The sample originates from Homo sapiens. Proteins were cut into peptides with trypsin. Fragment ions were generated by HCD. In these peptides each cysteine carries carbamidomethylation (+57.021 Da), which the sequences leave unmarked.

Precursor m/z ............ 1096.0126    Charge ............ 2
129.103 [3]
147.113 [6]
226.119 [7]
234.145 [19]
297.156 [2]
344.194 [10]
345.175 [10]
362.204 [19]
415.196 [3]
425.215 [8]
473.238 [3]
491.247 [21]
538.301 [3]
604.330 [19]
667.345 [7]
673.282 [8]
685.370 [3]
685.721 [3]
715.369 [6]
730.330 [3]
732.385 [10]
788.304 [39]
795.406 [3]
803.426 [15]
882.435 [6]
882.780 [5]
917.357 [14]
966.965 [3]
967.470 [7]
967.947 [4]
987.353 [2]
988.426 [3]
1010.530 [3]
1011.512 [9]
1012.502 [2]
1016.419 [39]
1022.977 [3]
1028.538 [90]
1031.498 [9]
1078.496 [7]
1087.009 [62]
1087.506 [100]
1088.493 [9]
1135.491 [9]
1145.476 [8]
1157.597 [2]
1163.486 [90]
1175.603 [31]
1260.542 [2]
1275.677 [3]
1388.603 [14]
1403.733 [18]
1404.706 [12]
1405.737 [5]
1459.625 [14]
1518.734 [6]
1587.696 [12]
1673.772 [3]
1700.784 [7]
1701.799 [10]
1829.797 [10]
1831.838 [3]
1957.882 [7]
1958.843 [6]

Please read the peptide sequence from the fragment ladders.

A precursor at m/z 1096.0126 with charge 2+ means a neutral mass of 2190.011 Da.

y series, C-terminal end first, starting from the mass of water plus a proton (19.018):
y1 147.113: +128.095 = K
y2 234.145: +87.032 = S
y3 362.204: +128.059 = Q
y4 491.247: +129.043 = E
y5 604.330: +113.083 = L/I
y6 732.385: +128.055 = Q
y7 803.426: +71.041 = A
y9 1028.538: +225.112 = a mass that would fit P + Q
y10 1175.603: +147.065 = F
y12 1403.733: +228.130 = a mass that would fit D + L/I, or E + V
Delta mass, final y ion to intact peptide (MH+): 787.28 = an unread stretch

From a start of one proton (1.007), the b ions read from the N-terminal end:
b? 415.196: +414.189 = an unread stretch
b? 673.282: +258.086 = possibly E + E
b? 788.304: +115.022 = D
b? 917.357: +129.053 = E
b? 1016.419: +99.062 = V
b? 1163.486: +147.067 = F
b? 1260.542: +97.056 = P
b? 1388.603: +128.061 = Q
b? 1459.625: +71.022 = A
b? 1587.696: +128.071 = Q
b? 1700.784: +113.088 = L/I
b? 1957.882: +257.098 = a mass that would fit A + W, or C(+57.02) + P, or E + Q
From the last b ion up to MH+ less water: 215.13 = a mass that would fit K + S

Sequence with mass gaps: [414.189 Da][258.086 Da]DEVFPQAQLEQSK. Leu and Ile weigh the same, so both are written L.

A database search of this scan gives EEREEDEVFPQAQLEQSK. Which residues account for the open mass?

EER weighs 414.186, for the gap of 414.189.
EE weighs 258.085, for the gap of 258.086.
The peptide's calculated mass is 2190.008 Da.

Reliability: firm
Peak identities: 129.103 -> y1-H2O, 147.113 -> y1, 226.119 -> internal PQ, 234.145 -> y2, 297.156 -> internal PQA, 344.194 -> y3-H2O, 345.175 -> y3-NH3, 362.204 -> y3, 415.196 -> b3, 425.215 -> internal PQAQ, 473.238 -> y4-H2O, 491.247 -> y4, 538.301 -> internal PQAQL, 604.330 -> y5, 667.345 -> internal PQAQLE, 673.282 -> b5, 715.369 -> y6-NH3, 730.330 -> b12^2, 732.385 -> y6, 788.304 -> b6, 803.426 -> y7, 917.357 -> b7, 966.965 -> y16^2, 988.426 -> a8, 1010.530 -> y9-H2O, 1011.512 -> y9-NH3, 1016.419 -> b8, 1022.977 -> b17^2, 1028.538 -> y9, 1031.498 -> y17^2, 1087.009 -> precursor-H2O^2, 1087.506 -> precursor-NH3^2, 1135.491 -> a9, 1145.476 -> b9-H2O, 1157.597 -> y10-H2O, 1163.486 -> b9, 1175.603 -> y10, 1260.542 -> b10, 1388.603 -> b11, 1403.733 -> y12, 1459.625 -> b12, 1518.734 -> y13, 1587.696 -> b13, 1700.784 -> b14, 1701.799 -> b14 M+1, 1829.797 -> b15, 1957.882 -> b16